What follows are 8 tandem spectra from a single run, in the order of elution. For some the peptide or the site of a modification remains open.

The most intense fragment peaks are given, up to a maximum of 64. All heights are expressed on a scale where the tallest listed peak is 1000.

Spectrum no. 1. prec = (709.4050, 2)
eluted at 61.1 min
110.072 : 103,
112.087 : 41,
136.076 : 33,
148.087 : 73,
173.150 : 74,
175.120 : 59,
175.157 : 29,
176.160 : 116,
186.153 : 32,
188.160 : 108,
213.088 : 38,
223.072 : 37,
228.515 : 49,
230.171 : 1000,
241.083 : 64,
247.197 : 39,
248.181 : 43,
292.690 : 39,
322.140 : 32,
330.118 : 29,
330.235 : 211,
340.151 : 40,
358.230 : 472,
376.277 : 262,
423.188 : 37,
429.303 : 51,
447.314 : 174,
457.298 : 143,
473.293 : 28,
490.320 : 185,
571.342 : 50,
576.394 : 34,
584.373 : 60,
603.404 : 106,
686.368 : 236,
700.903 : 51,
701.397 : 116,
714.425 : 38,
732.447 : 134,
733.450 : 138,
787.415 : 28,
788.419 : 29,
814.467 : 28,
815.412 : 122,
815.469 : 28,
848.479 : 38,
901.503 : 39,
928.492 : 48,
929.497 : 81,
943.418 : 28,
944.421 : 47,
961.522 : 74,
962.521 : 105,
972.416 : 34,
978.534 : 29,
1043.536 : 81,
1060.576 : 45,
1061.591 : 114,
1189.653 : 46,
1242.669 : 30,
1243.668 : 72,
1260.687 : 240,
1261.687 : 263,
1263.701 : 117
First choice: [TMT6plex]-QVNDELNK[TMT6plex], almost certain
Modified residues: a TMT 6/10/11-plex tag on the N-terminus and a TMT 6/10/11-plex tag on K8 | Monoisotopic mass: 1416.7978 Da | Mass error: -1.7 ppm | Backbone bonds with an ion: 7 of 7 | From protein: V-type proton ATPase subunit E (VMA4, P22203) | Termini: one end was not made by the enzyme
Annotated peaks:
110.072 : 103 "?",
112.087 : 41 "?",
136.076 : 33 "?",
148.087 : 73 "?",
173.150 : 74 "?",
175.120 : 59 "?",
175.157 : 29 "?",
176.160 : 116 "?",
186.153 : 32 "?",
188.160 : 108 "?",
213.088 : 38 "?",
223.072 : 37 "?",
228.515 : 49 "?",
230.171 : 1000 "whole tag",
241.083 : 64 "?",
247.197 : 39 "?",
248.181 : 43 "?",
292.690 : 39 "?",
322.140 : 32 "?",
330.118 : 29 "?",
330.235 : 211 "a1",
340.151 : 40 "?",
358.230 : 472 "b1",
376.277 : 262 "y1",
423.188 : 37 "?",
429.303 : 51 "a2",
447.314 : 174 "?",
457.298 : 143 "b2",
473.293 : 28 "y2-17",
490.320 : 185 "y2",
571.342 : 50 "b3",
576.394 : 34 "?",
584.373 : 60 "?",
603.404 : 106 "y3",
686.368 : 236 "b4",
700.903 : 51 "?",
701.397 : 116 "?",
714.425 : 38 "?",
732.447 : 134 "y4",
733.450 : 138 "?",
787.415 : 28 "a5",
788.419 : 29 "?",
814.467 : 28 "?",
815.412 : 122 "b5",
815.469 : 28 "?",
848.479 : 38 "?",
901.503 : 39 "?",
928.492 : 48 "b6",
929.497 : 81 "?",
943.418 : 28 "?",
944.421 : 47 "?",
961.522 : 74 "y6",
962.521 : 105 "?",
972.416 : 34 "?",
978.534 : 29 "?",
1043.536 : 81 "?",
1060.576 : 45 "y7",
1061.591 : 114 "?",
1189.653 : 46 "?",
1242.669 : 30 "?",
1243.668 : 72 "?",
1260.687 : 240 "?",
1261.687 : 263 "?",
1263.701 : 117 "?"

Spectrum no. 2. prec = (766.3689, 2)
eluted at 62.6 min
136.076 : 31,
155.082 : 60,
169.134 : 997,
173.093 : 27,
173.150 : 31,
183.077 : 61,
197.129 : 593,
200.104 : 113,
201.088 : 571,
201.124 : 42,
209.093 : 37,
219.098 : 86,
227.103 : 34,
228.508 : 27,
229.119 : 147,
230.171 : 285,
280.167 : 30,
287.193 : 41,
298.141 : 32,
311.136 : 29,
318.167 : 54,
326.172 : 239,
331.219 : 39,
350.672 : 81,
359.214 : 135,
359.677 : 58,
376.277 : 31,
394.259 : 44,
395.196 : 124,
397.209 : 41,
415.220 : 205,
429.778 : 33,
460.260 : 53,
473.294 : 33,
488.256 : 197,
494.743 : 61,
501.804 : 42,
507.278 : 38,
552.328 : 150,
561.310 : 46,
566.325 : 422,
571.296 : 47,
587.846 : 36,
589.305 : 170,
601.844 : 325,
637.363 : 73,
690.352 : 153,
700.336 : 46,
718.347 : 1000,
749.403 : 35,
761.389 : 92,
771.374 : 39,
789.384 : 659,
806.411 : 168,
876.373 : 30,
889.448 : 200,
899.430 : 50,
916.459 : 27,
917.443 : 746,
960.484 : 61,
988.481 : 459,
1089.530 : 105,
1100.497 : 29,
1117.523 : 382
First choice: [TMT6plex]-EETEAQAEPVEA, almost certain
Modified residues: a TMT 6/10/11-plex tag on the N-terminus | Monoisotopic mass: 1530.7252 Da | Mass error: -1.3 ppm | Backbone bonds with an ion: 10 of 11 | From protein: Small ribosomal subunit protein uS3 (RPS3, P05750) | Termini: one end was not made by the enzyme
Annotated peaks:
136.076 : 31 "?",
155.082 : 60 "?",
169.134 : 997 "int(PV-28)",
173.093 : 27 "?",
173.150 : 31 "?",
183.077 : 61 "?",
197.129 : 593 "int(PV)",
200.104 : 113 "int(AQ)",
201.088 : 571 "y2-18",
201.124 : 42 "int(VE-28)",
209.093 : 37 "int(EP-18)",
219.098 : 86 "y2",
227.103 : 34 "int(EP)",
228.508 : 27 "?",
229.119 : 147 "int(VE)",
230.171 : 285 "whole tag",
280.167 : 30 "?",
287.193 : 41 "?",
298.141 : 32 "int(AEP)",
311.136 : 29 "?",
318.167 : 54 "y3",
326.172 : 239 "int(EPV)",
331.219 : 39 "a1",
350.672 : 81 "?",
359.214 : 135 "b1",
359.677 : 58 "?",
376.277 : 31 "?",
394.259 : 44 "?",
395.196 : 124 "?",
397.209 : 41 "y4-18",
415.220 : 205 "y4",
429.778 : 33 "?",
460.260 : 53 "a2",
473.294 : 33 "?",
488.256 : 197 "b2",
494.743 : 61 "?",
501.804 : 42 "?",
507.278 : 38 "?",
552.328 : 150 "?",
561.310 : 46 "a3",
566.325 : 422 "?",
571.296 : 47 "b3-18",
587.846 : 36 "?",
589.305 : 170 "b3",
601.844 : 325 "?",
637.363 : 73 "?",
690.352 : 153 "a4",
700.336 : 46 "b4-18",
718.347 : 1000 "b4",
749.403 : 35 "?",
761.389 : 92 "a5",
771.374 : 39 "b5-18",
789.384 : 659 "b5",
806.411 : 168 "?",
876.373 : 30 "?",
889.448 : 200 "a6",
899.430 : 50 "b6-18",
916.459 : 27 "?",
917.443 : 746 "b6",
960.484 : 61 "a7",
988.481 : 459 "b7",
1089.530 : 105 "a8",
1100.497 : 29 "b8-17",
1117.523 : 382 "b8"

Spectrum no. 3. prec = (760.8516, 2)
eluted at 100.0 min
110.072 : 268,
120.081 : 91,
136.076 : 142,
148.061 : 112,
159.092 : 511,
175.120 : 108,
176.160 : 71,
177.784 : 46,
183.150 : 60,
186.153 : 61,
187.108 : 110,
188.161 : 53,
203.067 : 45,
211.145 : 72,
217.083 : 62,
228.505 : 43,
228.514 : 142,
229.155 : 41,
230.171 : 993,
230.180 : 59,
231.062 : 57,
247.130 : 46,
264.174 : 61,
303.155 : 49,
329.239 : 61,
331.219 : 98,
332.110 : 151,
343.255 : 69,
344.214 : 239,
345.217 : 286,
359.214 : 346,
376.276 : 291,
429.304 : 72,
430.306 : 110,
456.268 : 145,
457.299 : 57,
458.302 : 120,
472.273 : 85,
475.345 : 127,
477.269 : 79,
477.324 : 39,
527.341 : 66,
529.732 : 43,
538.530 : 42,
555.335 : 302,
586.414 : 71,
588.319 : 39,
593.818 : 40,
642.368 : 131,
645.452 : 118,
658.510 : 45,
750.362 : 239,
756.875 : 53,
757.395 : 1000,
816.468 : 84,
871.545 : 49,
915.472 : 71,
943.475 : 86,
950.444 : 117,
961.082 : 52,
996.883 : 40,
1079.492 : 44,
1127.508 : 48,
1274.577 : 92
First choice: [TMT6plex]-EPVSDWTDDVE, almost certain
Modified residues: a TMT 6/10/11-plex tag on the N-terminus | Monoisotopic mass: 1519.6881 Da | Mass error: +0.3 ppm | Backbone bonds with an ion: 8 of 10 | From protein: Pyruvate kinase 1 (CDC19, P00549) | Termini: one end was not made by the enzyme
Annotated peaks:
110.072 : 268 "?",
120.081 : 91 "?",
136.076 : 142 "?",
148.061 : 112 "y1",
159.092 : 511 "imm. W",
175.120 : 108 "?",
176.160 : 71 "?",
177.784 : 46 "?",
183.150 : 60 "?",
186.153 : 61 "?",
187.108 : 110 "?",
188.161 : 53 "?",
203.067 : 45 "?",
211.145 : 72 "?",
217.083 : 62 "?",
228.505 : 43 "?",
228.514 : 142 "?",
229.155 : 41 "?",
230.171 : 993 "whole tag",
230.180 : 59 "?",
231.062 : 57 "?",
247.130 : 46 "y2",
264.174 : 61 "?",
303.155 : 49 "?",
329.239 : 61 "?",
331.219 : 98 "a1",
332.110 : 151 "int(TDD)",
343.255 : 69 "?",
344.214 : 239 "?",
345.217 : 286 "?",
359.214 : 346 "b1",
376.276 : 291 "?",
429.304 : 72 "?",
430.306 : 110 "?",
456.268 : 145 "b2",
457.299 : 57 "?",
458.302 : 120 "?",
472.273 : 85 "?",
475.345 : 127 "?",
477.269 : 79 "?",
477.324 : 39 "?",
527.341 : 66 "a3",
529.732 : 43 "?",
538.530 : 42 "?",
555.335 : 302 "b3",
586.414 : 71 "?",
588.319 : 39 "?",
593.818 : 40 "?",
642.368 : 131 "b4",
645.452 : 118 "?",
658.510 : 45 "?",
750.362 : 239 "?",
756.875 : 53 "?",
757.395 : 1000 "b5",
816.468 : 84 "?",
871.545 : 49 "?",
915.472 : 71 "?",
943.475 : 86 "b6",
950.444 : 117 "?",
961.082 : 52 "?",
996.883 : 40 "?",
1079.492 : 44 "?",
1127.508 : 48 "?",
1274.577 : 92 "b9"

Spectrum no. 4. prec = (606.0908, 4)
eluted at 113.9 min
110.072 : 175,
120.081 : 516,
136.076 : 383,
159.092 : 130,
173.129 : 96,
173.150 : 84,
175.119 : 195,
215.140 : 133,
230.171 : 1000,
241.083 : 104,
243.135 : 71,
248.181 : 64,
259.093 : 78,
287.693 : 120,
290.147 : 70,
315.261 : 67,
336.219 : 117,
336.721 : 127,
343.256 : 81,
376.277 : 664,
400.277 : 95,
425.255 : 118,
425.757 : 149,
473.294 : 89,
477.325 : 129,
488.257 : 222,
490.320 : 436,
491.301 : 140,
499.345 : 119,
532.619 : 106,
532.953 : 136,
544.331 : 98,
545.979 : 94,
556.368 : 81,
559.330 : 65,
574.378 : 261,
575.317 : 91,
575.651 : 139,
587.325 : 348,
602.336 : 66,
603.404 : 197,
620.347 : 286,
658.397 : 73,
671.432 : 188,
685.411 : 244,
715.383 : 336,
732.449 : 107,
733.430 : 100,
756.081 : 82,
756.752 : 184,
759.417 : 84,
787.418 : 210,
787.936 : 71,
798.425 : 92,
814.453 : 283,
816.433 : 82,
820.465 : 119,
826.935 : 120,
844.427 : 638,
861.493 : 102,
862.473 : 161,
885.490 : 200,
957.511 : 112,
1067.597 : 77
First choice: [TMT6plex]-ISVEEPSK[TMT6plex]EDGVPPTK[TMT6plex] and a sodium ion in place of a proton (+21.982 Da), position not fixed by the fragments, about even
Annotated peaks:
110.072 : 175 "?",
120.081 : 516 "?",
136.076 : 383 "?",
159.092 : 130 "?",
173.129 : 96 "?",
173.150 : 84 "?",
175.119 : 195 "?",
215.140 : 133 "?",
230.171 : 1000 "whole tag",
241.083 : 104 "?",
243.135 : 71 "?",
248.181 : 64 "?",
259.093 : 78 "?",
287.693 : 120 "y3(2+)",
290.147 : 70 "?",
315.261 : 67 "a1",
336.219 : 117 "y4(2+)",
336.721 : 127 "?",
343.256 : 81 "b1",
376.277 : 664 "y1",
400.277 : 95 "?",
425.255 : 118 "?",
425.757 : 149 "?",
473.294 : 89 "?",
477.325 : 129 "y2",
488.257 : 222 "?",
490.320 : 436 "?",
491.301 : 140 "?",
499.345 : 119 "?",
532.619 : 106 "?",
532.953 : 136 "?",
544.331 : 98 "?",
545.979 : 94 "?",
556.368 : 81 "y3-18",
559.330 : 65 "?",
574.378 : 261 "y3",
575.317 : 91 "?",
575.651 : 139 "?",
587.325 : 348 "?",
602.336 : 66 "?",
603.404 : 197 "?",
620.347 : 286 "?",
658.397 : 73 "b4",
671.432 : 188 "y4",
685.411 : 244 "?",
715.383 : 336 "?",
732.449 : 107 "?",
733.430 : 100 "?",
756.081 : 82 "?",
756.752 : 184 "?",
759.417 : 84 "?",
787.418 : 210 "?",
787.936 : 71 "?",
798.425 : 92 "?",
814.453 : 283 "?",
816.433 : 82 "?",
820.465 : 119 "?",
826.935 : 120 "?",
844.427 : 638 "?",
861.493 : 102 "?",
862.473 : 161 "?",
885.490 : 200 "?",
957.511 : 112 "?",
1067.597 : 77 "?"

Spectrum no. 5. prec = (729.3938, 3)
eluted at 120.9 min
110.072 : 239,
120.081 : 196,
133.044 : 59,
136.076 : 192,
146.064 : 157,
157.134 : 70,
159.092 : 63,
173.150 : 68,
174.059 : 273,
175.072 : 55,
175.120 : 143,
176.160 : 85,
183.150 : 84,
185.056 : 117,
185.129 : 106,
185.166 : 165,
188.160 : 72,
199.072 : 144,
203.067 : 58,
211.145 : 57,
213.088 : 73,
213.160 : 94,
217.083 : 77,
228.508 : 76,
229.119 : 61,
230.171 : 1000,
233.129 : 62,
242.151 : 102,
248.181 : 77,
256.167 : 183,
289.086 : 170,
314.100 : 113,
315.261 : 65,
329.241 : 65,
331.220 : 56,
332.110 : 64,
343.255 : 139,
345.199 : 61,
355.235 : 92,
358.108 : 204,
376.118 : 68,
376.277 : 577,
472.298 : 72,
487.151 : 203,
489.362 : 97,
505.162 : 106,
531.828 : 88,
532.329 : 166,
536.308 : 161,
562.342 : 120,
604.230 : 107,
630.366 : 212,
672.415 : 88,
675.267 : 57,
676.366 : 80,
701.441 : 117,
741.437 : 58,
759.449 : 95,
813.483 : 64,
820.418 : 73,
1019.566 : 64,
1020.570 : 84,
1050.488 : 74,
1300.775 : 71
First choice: [TMT6plex]-ITIDSPYLVC[Carbamidomethyl]TEGEK[TMT6plex] as its M+3 isotope, highly likely
Modified residues: a TMT 6/10/11-plex tag on the N-terminus, carbamidomethylation on C10 and a TMT 6/10/11-plex tag on K15 | Monoisotopic mass: 2182.1597 Da | Backbone bonds with an ion: 6 of 14 | From protein: Ribosome assembly factor MRT4 (MRT4, P33201)
Annotated peaks:
110.072 : 239 "?",
120.081 : 196 "?",
133.044 : 59 "imm. C(cam)",
136.076 : 192 "imm. Y",
146.064 : 157 "?",
157.134 : 70 "?",
159.092 : 63 "?",
173.150 : 68 "?",
174.059 : 273 "?",
175.072 : 55 "?",
175.120 : 143 "?",
176.160 : 85 "?",
183.150 : 84 "?",
185.056 : 117 "?",
185.129 : 106 "?",
185.166 : 165 "?",
188.160 : 72 "?",
199.072 : 144 "?",
203.067 : 58 "?",
211.145 : 57 "?",
213.088 : 73 "?",
213.160 : 94 "?",
217.083 : 77 "?",
228.508 : 76 "?",
229.119 : 61 "?",
230.171 : 1000 "whole tag",
233.129 : 62 "?",
242.151 : 102 "?",
248.181 : 77 "?",
256.167 : 183 "?",
289.086 : 170 "?",
314.100 : 113 "?",
315.261 : 65 "a1",
329.241 : 65 "?",
331.220 : 56 "?",
332.110 : 64 "?",
343.255 : 139 "b1",
345.199 : 61 "?",
355.235 : 92 "?",
358.108 : 204 "?",
376.118 : 68 "?",
376.277 : 577 "y1",
472.298 : 72 "?",
487.151 : 203 "?",
489.362 : 97 "?",
505.162 : 106 "?",
531.828 : 88 "?",
532.329 : 166 "?",
536.308 : 161 "?",
562.342 : 120 "y3",
604.230 : 107 "?",
630.366 : 212 "?",
672.415 : 88 "b4",
675.267 : 57 "?",
676.366 : 80 "?",
701.441 : 117 "?",
741.437 : 58 "b5-18",
759.449 : 95 "b5",
813.483 : 64 "?",
820.418 : 73 "?",
1019.566 : 64 "b7",
1020.570 : 84 "b7 isotope",
1050.488 : 74 "?",
1300.775 : 71 "?"

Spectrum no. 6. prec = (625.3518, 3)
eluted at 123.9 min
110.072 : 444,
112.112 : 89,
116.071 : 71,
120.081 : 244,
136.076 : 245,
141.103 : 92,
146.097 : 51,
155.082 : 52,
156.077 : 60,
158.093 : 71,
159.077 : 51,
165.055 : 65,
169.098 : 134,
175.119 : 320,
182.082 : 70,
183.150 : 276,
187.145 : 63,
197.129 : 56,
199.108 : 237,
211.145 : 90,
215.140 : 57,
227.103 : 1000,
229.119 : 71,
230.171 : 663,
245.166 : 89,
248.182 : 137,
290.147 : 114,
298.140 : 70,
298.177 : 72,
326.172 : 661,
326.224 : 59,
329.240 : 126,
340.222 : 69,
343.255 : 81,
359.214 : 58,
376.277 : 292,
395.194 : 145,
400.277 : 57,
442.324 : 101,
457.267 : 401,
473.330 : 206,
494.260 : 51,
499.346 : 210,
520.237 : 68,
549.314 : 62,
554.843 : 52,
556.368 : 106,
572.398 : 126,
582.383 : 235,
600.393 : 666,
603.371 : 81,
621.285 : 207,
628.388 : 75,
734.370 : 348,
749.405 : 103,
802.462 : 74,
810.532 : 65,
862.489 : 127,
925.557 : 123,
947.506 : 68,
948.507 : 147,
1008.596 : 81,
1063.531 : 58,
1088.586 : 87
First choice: [TMT6plex]-VLGTPIDTIITTEDR as its M+1 isotope, almost certain
Modified residues: a TMT 6/10/11-plex tag on the N-terminus | Monoisotopic mass: 1872.0407 Da | Backbone bonds with an ion: 11 of 14 | From protein: Multifunctional protein URA2 (URA2, P07259)
Annotated peaks:
110.072 : 444 "?",
112.112 : 89 "?",
116.071 : 71 "?",
120.081 : 244 "?",
136.076 : 245 "?",
141.103 : 92 "?",
146.097 : 51 "?",
155.082 : 52 "?",
156.077 : 60 "?",
158.093 : 71 "y1-17",
159.077 : 51 "?",
165.055 : 65 "?",
169.098 : 134 "?",
175.119 : 320 "y1",
182.082 : 70 "?",
183.150 : 276 "?",
187.145 : 63 "?",
197.129 : 56 "?",
199.108 : 237 "?",
211.145 : 90 "?",
215.140 : 57 "?",
227.103 : 1000 "?",
229.119 : 71 "?",
230.171 : 663 "whole tag",
245.166 : 89 "?",
248.182 : 137 "?",
290.147 : 114 "y2",
298.140 : 70 "?",
298.177 : 72 "?",
326.172 : 661 "int(PID)",
326.224 : 59 "?",
329.240 : 126 "b1",
340.222 : 69 "?",
343.255 : 81 "?",
359.214 : 58 "?",
376.277 : 292 "?",
395.194 : 145 "?",
400.277 : 57 "?",
442.324 : 101 "b2",
457.267 : 401 "?",
473.330 : 206 "?",
494.260 : 51 "?",
499.346 : 210 "b3",
520.237 : 68 "y4",
549.314 : 62 "?",
554.843 : 52 "?",
556.368 : 106 "?",
572.398 : 126 "a4",
582.383 : 235 "b4-18",
600.393 : 666 "b4",
603.371 : 81 "?",
621.285 : 207 "y5",
628.388 : 75 "?",
734.370 : 348 "y6",
749.405 : 103 "?",
802.462 : 74 "?",
810.532 : 65 "b6",
862.489 : 127 "?",
925.557 : 123 "b7",
947.506 : 68 "?",
948.507 : 147 "y8",
1008.596 : 81 "b8-18",
1063.531 : 58 "y9",
1088.586 : 87 "?"

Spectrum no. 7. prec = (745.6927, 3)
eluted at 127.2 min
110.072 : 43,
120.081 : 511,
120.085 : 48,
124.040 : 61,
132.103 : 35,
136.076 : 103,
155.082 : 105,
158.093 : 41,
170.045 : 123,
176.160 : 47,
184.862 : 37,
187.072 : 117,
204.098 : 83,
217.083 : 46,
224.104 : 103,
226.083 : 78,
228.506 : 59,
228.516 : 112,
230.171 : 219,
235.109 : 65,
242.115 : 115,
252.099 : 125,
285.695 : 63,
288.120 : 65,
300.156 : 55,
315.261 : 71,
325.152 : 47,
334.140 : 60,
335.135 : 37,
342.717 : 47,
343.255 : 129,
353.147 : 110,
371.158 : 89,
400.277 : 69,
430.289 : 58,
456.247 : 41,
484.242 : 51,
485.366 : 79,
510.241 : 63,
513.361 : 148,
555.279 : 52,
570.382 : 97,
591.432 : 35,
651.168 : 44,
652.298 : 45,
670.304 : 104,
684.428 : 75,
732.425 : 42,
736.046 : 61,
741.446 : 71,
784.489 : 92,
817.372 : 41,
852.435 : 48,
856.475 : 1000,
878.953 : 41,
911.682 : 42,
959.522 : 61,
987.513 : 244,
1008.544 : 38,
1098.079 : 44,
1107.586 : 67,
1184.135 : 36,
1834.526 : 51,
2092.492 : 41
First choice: [TMT6plex]-LGLGGGGDMPGSELADFVENA, highly likely
Modified residues: a TMT 6/10/11-plex tag on the N-terminus | Monoisotopic mass: 2234.0728 Da | Mass error: -7.4 ppm | Backbone bonds with an ion: 9 of 20 | Termini: one end was not made by the enzyme
Annotated peaks:
110.072 : 43 "?",
120.081 : 511 "imm. F",
120.085 : 48 "?",
124.040 : 61 "?",
132.103 : 35 "?",
136.076 : 103 "?",
155.082 : 105 "int(PG)",
158.093 : 41 "?",
170.045 : 123 "?",
176.160 : 47 "?",
184.862 : 37 "?",
187.072 : 117 "y2-17",
204.098 : 83 "y2",
217.083 : 46 "int(SE)",
224.104 : 103 "int(PGS-18)",
226.083 : 78 "?",
228.506 : 59 "?",
228.516 : 112 "?",
230.171 : 219 "whole tag",
235.109 : 65 "?",
242.115 : 115 "int(PGS)",
252.099 : 125 "?",
285.695 : 63 "?",
288.120 : 65 "?",
300.156 : 55 "int(LAD)",
315.261 : 71 "a1",
325.152 : 47 "?",
334.140 : 60 "int(ADF)",
335.135 : 37 "?",
342.717 : 47 "?",
343.255 : 129 "b1",
353.147 : 110 "?",
371.158 : 89 "int(PGSE)",
400.277 : 69 "b2",
430.289 : 58 "?",
456.247 : 41 "?",
484.242 : 51 "int(PGSEL)",
485.366 : 79 "a3",
510.241 : 63 "?",
513.361 : 148 "b3",
555.279 : 52 "int(PGSELA)",
570.382 : 97 "b4",
591.432 : 35 "?",
651.168 : 44 "?",
652.298 : 45 "?",
670.304 : 104 "?",
684.428 : 75 "b6",
732.425 : 42 "?",
736.046 : 61 "?",
741.446 : 71 "b7",
784.489 : 92 "?",
817.372 : 41 "?",
852.435 : 48 "?",
856.475 : 1000 "b8",
878.953 : 41 "?",
911.682 : 42 "?",
959.522 : 61 "a9",
987.513 : 244 "b9",
1008.544 : 38 "?",
1098.079 : 44 "?",
1107.586 : 67 "?",
1184.135 : 36 "?",
1834.526 : 51 "?",
2092.492 : 41 "?"

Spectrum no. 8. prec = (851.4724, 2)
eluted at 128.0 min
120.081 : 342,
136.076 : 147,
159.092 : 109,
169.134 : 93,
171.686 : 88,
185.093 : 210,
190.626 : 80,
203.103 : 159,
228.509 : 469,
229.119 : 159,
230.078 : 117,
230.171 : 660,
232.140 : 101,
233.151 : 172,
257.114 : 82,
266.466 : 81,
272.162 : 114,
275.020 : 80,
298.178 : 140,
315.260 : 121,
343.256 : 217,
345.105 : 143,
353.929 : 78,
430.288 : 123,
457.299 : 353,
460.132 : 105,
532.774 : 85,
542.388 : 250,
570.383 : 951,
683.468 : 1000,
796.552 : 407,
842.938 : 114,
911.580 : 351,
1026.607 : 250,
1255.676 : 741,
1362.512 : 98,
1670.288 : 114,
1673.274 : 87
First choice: [TMT6plex]-LNLILDDGGDLTTL, almost certain
Modified residues: a TMT 6/10/11-plex tag on the N-terminus | Monoisotopic mass: 1700.9399 Da | Mass error: -5.7 ppm | Backbone bonds with an ion: 9 of 13 | From protein: Adenosylhomocysteinase (SAH1, P39954) | Termini: one end was not made by the enzyme
Annotated peaks:
120.081 : 342 "?",
136.076 : 147 "?",
159.092 : 109 "?",
169.134 : 93 "?",
171.686 : 88 "?",
185.093 : 210 "int(TT-18)",
190.626 : 80 "?",
203.103 : 159 "int(TT)",
228.509 : 469 "?",
229.119 : 159 "int(LD)",
230.078 : 117 "int(DGG)",
230.171 : 660 "whole tag",
232.140 : 101 "?",
233.151 : 172 "y2",
257.114 : 82 "?",
266.466 : 81 "?",
272.162 : 114 "?",
275.020 : 80 "?",
298.178 : 140 "?",
315.260 : 121 "a1",
343.256 : 217 "b1",
345.105 : 143 "int(DDGG)",
353.929 : 78 "?",
430.288 : 123 "?",
457.299 : 353 "b2",
460.132 : 105 "?",
532.774 : 85 "?",
542.388 : 250 "a3",
570.383 : 951 "b3",
683.468 : 1000 "b4",
796.552 : 407 "b5",
842.938 : 114 "?",
911.580 : 351 "b6",
1026.607 : 250 "b7",
1255.676 : 741 "b10",
1362.512 : 98 "?",
1670.288 : 114 "?",
1673.274 : 87 "?"

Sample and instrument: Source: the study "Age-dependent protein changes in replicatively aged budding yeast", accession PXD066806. The origin of the sample is Saccharomyces cerevisiae. Nuclei isolated with a kit, bead-beaten in urea buffer, reduced, alkylated, methanol/chloroform precipitated, trypsin digested, C18 desalted, TMT labelled and pooled; nano C18 LC, 2 h gradient, Q Exactive HF-X, HCD MS2. Conditions of this sample: strain: BY4743 (diploid); material: isolated nuclei. The protease used was trypsin.